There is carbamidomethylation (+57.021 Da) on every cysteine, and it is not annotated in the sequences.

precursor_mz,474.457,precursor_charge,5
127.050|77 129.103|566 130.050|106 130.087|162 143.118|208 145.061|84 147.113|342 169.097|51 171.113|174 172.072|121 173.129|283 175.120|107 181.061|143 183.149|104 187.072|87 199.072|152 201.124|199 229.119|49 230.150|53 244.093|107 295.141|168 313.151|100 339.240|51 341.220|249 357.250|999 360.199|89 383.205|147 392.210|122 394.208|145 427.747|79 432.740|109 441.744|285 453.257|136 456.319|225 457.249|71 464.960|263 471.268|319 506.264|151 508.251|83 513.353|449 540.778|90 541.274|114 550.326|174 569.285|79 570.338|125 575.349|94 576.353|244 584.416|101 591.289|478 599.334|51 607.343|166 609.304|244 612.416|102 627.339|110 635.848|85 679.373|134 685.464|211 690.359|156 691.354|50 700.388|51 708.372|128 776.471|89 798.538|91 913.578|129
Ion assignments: 147.113 y1 +K, 357.250 y3 +PL, 456.319 y4 +V, 584.416 y5 +K, 685.464 y6 +T, 798.538 y7 +L, 913.578 y8 +D, 550.326 y10(2+) +GE, 607.343 y11(2+) +N, 635.848 y12(2+) +G, 679.373 y13(2+) +S, 453.257 y13(3+), 471.268 b4, 392.210 b8(2+), 441.744 b9(2+) +V, 506.264 b10(2+) +E, 129.103 y1-H2O, 130.087 y1-NH3, 339.240 y3-H2O, 627.339 y12-NH3(2+), 383.205 b8-H2O(2+), 432.740 b9-H2O(2+), 540.778 b11-H2O(2+), 541.274 b11-NH3(2+), 569.285 b12-H2O(2+), 127.050 internal SG-H2O, 145.061 internal SG, 172.072 internal GN, 173.129 internal TV-CO, 187.072 internal EG, 201.124 internal TV, 229.119 internal VE, 230.150 internal TK, 313.151 internal PGGT
Proposed peptides:
#1 REGKPGGTVESGNGEDLTKVPLK, 99%
Bonds covered: 14 of 22
From protein: Lariat debranching enzyme (DBR1, Q9UK59)
Protein positions: 489-511
Species: Homo sapiens
Neutral mass: 2367.249 Da

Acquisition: Sample origin: Homo sapiens. The peptide ions were fragmented by HCD.